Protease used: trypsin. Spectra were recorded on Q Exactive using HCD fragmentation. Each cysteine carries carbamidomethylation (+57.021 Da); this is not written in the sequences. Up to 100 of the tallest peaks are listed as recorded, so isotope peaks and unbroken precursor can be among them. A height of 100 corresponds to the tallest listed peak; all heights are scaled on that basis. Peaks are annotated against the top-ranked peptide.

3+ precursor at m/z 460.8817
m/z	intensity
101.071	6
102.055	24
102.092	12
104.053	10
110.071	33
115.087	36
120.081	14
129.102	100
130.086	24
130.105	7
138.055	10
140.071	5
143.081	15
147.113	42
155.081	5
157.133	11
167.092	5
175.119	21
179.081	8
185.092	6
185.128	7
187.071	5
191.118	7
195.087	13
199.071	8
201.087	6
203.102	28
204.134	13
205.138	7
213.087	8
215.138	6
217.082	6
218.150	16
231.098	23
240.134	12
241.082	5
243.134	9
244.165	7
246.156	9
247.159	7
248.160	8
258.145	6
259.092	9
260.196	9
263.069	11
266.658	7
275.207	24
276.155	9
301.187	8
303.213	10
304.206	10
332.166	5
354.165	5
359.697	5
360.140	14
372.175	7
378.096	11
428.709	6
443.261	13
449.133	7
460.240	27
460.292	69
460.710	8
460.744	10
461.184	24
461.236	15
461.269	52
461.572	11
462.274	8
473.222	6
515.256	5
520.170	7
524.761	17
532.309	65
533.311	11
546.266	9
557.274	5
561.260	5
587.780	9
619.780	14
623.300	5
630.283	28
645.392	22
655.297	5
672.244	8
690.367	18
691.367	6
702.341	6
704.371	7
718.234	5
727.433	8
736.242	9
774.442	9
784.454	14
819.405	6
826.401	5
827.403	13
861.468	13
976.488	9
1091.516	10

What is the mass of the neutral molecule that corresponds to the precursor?
1379.623 Da, i.e. (m/z − 1.00728) × 3.

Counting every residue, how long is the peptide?
The peptide has 13 residues.

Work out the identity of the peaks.
imm(E) (102.055), imm(M) (104.053), a2 (115.087), y1-H2O (129.102), y1-NH3 (130.086), y1-H2O iso1 (130.105), b2 (143.081), y1 (147.113), y5-NH3(2+) (258.145), y5(2+) (266.658), y2 (275.207), int(M[Oxidation]DN[Deamidated]) (378.096), y4-H2O (443.261), int(AM[Oxidation]DN[Deamidated]) (449.133), b5 (520.170), y5 (532.309), y5 iso1 (533.311), y10(2+) (546.266), y11-CH4SO(2+) (587.780), y11(2+) (619.780), y12-CH4SO(2+) (623.300), y6 (645.392), y12(2+) (655.297), b7-CH4SO (672.244), b7-H2O (718.234), b7 (736.242), y8 (861.468), y9 (976.488), y10 (1091.516)

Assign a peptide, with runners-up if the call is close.
AAM[Oxidation]DN[Deamidated]SEIAGEKK
Posterior probability: 0.99

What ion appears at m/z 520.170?
m/z 520.170 is identified as b5, representing the first 5 residues (AAMDN), charge 1+.

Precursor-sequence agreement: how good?
The calculated value is m/z 460.8819, and the resulting error is -0.4 ppm.